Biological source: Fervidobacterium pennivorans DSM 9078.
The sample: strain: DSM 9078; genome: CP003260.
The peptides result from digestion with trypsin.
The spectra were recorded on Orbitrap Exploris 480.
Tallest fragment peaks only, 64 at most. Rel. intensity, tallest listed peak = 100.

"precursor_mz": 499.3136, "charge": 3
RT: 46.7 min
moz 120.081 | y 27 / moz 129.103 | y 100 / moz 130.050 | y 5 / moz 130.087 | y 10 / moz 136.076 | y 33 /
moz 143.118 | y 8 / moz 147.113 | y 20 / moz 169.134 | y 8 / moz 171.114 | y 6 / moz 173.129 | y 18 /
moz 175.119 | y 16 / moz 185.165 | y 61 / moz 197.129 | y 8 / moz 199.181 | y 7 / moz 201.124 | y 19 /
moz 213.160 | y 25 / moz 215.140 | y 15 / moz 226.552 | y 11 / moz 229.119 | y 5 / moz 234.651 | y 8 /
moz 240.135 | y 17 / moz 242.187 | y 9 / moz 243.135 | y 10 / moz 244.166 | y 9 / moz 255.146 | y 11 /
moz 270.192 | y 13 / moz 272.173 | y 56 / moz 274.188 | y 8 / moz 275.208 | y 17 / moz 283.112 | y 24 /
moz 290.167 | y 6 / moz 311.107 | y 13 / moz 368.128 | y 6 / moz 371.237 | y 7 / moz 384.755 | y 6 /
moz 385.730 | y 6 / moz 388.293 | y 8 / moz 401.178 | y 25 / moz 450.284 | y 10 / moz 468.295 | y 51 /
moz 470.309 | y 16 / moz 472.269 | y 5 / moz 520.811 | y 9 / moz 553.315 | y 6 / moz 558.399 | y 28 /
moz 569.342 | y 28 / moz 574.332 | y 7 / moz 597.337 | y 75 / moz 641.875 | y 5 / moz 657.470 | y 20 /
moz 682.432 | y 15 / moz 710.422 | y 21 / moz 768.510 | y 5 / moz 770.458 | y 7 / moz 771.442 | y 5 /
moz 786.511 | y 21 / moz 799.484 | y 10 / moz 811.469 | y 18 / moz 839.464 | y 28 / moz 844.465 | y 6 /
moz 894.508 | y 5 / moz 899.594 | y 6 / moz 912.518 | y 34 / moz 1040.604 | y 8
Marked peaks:
mz,ion
129.10,y(1)-H2O
130.09,y(1)-NH3
147.11,y(1)
175.12,b(3)-H2O 2+
234.65,b(4) 2+
270.19,b(2)
275.21,y(2)
290.17,b(5)-H2O 2+
384.76,y(7)-H2O 2+
388.29,y(3)
450.28,b(4)-H2O
468.30,b(4)
558.40,y(5)
569.34,a(5)
597.34,b(5)
657.47,y(6)
682.43,a(6)
710.42,b(6)
786.51,y(7)
811.47,a(7)
839.46,b(7)
899.59,y(8)
Peptide call: RIPTEIEVGIIKK (0.99)
Modifications: none; Molecular formula: C68H122N18O19; Monoisotopic mass: 1494.9134 Da; Error: +3.7 ppm; Intensity explained: 47%; Species: Fervidobacterium pennivorans; Residues the ladder does not order: R1-I2, P3-T4, G9-I10